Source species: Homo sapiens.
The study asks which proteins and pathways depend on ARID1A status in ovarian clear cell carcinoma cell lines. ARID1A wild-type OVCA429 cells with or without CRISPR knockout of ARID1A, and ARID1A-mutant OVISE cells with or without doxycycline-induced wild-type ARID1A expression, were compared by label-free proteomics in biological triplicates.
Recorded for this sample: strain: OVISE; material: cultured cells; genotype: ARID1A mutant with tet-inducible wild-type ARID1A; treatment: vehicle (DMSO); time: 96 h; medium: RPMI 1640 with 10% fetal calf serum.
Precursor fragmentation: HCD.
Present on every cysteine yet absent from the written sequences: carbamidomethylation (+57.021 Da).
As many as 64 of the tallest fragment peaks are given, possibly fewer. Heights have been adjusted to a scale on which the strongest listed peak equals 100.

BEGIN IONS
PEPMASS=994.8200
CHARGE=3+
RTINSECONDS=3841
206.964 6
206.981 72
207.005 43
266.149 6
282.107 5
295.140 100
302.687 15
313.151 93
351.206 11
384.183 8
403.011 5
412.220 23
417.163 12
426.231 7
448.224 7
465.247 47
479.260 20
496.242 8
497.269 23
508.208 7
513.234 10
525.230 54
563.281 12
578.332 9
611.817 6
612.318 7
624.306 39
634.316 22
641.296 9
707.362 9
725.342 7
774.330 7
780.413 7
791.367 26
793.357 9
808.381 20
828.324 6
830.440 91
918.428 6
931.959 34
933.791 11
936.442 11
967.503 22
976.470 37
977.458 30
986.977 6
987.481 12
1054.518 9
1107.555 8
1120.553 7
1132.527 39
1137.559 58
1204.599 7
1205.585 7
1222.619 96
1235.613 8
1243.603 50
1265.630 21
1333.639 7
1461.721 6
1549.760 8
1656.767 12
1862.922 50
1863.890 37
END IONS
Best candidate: LAPSQPDPSVQPSEAQQPASHPVASNQSK (probable)
Mass error: -3.3 ppm | Matched intensity: 59% | From protein: Protein capicua homolog (CIC, Q96RK0) | Precursor neutral mass: 2981.438 Da | Order not shown by the fragments: L1-Q5, P6-D7, P8-Q11, P12-E14, A15-Q17, P18-A19, P22-V23, S25-K29
Fragment annotation: 295.140 PSQ-H2O internal, 1222.619 y12+, 313.151 PSQ internal, 830.440 y8+, 1137.559 y22++, 525.230 PSQPD internal, 1243.603 y24++, 1862.922 y18+, 931.959 y18++, 412.220 PSVQ internal, 497.269 b5+, 967.503 y9+, 634.316 y6+, 479.260 b5-H2O+, 563.281 y5+, 987.481 y19-NH3++, 351.206 b4-H2O+, 513.234 PSEAQ internal, 1054.518 y10+, 1107.555 y11-H2O+, 1549.760 y15+, 496.242 PDPSV internal, 612.318 y12++ M+1, 1120.553 b11+, 1333.639 y13-NH3+, 1204.599 y12-H2O+, 1205.585 y12-NH3+, 611.817 y12++, 1461.721 y14-NH3+, 986.977 y19-H2O++